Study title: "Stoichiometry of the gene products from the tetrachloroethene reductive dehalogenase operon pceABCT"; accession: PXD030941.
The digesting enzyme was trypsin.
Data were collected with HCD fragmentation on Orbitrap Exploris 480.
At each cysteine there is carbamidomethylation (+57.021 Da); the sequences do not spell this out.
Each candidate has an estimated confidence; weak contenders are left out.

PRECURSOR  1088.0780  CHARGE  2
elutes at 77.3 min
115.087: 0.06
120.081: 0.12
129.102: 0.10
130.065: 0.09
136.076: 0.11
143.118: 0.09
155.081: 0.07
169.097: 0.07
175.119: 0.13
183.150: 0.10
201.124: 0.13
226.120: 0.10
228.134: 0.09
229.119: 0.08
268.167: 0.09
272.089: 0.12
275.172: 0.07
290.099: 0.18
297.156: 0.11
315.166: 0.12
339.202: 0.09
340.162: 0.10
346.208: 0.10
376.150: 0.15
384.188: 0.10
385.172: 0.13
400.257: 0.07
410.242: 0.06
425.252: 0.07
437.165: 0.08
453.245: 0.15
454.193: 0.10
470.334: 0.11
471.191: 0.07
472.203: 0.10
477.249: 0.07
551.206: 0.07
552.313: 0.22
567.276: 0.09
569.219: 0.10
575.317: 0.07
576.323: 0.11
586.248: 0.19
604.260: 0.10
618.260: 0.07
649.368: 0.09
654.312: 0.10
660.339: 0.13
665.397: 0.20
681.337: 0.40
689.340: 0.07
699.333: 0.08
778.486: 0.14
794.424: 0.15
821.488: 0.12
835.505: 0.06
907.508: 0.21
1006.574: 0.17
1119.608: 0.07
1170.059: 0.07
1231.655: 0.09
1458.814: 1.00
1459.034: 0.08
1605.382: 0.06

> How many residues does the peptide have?
Length: 21 residues.

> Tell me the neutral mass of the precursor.
A neutral mass of 2174.141 Da follows from (m/z − 1.00728) × 2.

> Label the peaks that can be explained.
| m/z | ion |
|---|---|
| 275.172 | y3 |
| 346.208 | y4 |
| 477.249 | y5 |
| 681.337 | y7 |
| 794.424 | y8 |
| 907.508 | y9 |
| 1006.574 | y10 |
| 1458.814 | y14 |
| 290.099 | b3 |
| 604.260 | b6 |
| 129.102 | y1-H2O |
| 272.089 | b3-H2O |
| 385.172 | b4-H2O |
| 586.248 | b6-H2O |
| 699.333 | b7-H2O |
| 297.156 | SLN-H2O internal |
| 315.166 | SLN internal |
| 339.202 | IPQ internal |
| 340.162 | PQN internal |
| 453.245 | IPQN internal |
| 552.313 | PQNIV internal |
| 665.397 | PQNIVL internal |
| 120.081 | immonium F |

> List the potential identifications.
SDSLNSIPQNIVLIGFMAAGK
Chance of being right: 0.99

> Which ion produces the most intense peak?
The m/z 1458.814 peak is y14, meaning the last 14 residues (PQNIVLIGFMAAGK), charge 1+.